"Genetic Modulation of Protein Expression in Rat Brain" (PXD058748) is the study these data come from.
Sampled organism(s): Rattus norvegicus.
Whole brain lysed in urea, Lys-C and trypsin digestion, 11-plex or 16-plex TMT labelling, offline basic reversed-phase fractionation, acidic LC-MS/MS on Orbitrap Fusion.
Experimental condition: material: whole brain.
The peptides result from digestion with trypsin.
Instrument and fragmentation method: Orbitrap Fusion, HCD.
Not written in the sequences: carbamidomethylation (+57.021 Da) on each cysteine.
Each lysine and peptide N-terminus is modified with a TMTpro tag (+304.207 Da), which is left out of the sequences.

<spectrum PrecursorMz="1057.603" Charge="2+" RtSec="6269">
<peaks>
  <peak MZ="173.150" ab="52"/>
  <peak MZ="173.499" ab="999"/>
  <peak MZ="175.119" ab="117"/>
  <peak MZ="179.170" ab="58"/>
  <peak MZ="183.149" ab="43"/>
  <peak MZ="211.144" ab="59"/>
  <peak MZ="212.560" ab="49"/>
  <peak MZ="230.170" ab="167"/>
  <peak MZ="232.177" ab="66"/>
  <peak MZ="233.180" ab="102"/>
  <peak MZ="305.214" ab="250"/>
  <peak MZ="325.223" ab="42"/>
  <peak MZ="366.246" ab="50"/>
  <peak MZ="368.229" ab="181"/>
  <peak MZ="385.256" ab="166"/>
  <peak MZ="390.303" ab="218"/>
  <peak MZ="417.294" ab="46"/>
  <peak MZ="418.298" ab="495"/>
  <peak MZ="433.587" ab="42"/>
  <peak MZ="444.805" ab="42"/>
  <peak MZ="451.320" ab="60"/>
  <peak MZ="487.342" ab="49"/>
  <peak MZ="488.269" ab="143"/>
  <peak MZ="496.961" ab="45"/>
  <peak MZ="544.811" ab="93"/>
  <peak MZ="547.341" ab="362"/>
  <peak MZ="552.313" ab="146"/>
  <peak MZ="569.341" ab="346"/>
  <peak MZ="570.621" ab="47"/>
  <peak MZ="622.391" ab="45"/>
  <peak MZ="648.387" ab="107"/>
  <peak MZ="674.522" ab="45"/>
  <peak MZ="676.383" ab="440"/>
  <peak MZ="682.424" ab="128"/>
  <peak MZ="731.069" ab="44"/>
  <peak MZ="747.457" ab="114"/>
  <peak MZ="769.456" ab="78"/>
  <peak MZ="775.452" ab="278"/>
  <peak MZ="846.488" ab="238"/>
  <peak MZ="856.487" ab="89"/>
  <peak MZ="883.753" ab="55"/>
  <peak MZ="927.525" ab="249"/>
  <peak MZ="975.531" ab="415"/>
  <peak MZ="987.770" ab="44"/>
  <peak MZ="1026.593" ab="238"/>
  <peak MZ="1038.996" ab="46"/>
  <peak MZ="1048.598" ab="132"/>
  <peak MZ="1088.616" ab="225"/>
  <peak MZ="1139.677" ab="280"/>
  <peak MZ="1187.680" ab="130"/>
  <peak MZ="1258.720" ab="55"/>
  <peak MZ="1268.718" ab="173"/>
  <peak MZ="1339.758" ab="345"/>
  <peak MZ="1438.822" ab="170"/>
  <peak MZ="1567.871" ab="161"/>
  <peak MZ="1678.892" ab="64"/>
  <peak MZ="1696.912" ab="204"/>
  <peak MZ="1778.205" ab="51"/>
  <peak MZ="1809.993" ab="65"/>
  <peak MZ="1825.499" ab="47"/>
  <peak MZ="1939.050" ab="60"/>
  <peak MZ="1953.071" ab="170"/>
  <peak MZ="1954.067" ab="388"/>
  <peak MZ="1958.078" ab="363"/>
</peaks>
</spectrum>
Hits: {"LEEVAELVASSLPSPLR": "99%"}
Modified residues: only the fixed ones | Monoisotopic mass: 2113.1955 Da | Intensity explained: 65% | Measured neutral mass: 2113.191 Da | Order taken from the database: P13-S14, P15-L16
Identified fragments: 175.119 -> y1; 385.256 -> y3; 569.341 -> y5; 682.424 -> y6; 769.456 -> y7; 856.487 -> y8; 927.525 -> y9; 1026.593 -> y10; 1139.677 -> y11; 1268.718 -> y12; 1339.758 -> y13; 1438.822 -> y14; 1567.871 -> y15; 1696.912 -> y16; 418.298 -> b1; 547.341 -> b2; 676.383 -> b3; 775.452 -> b4; 846.488 -> b5; 975.531 -> b6; 1088.616 -> b7; 1187.680 -> b8; 1258.720 -> b9; 368.229 -> y3-NH3; 552.313 -> y5-NH3; 1678.892 -> y16-H2O; 390.303 -> a1; 648.387 -> a3; 747.457 -> a4; 1048.598 -> precursor-H2O²⁺; 183.149 -> int. LP-CO; 211.144 -> int. LP; 305.214 -> tag ion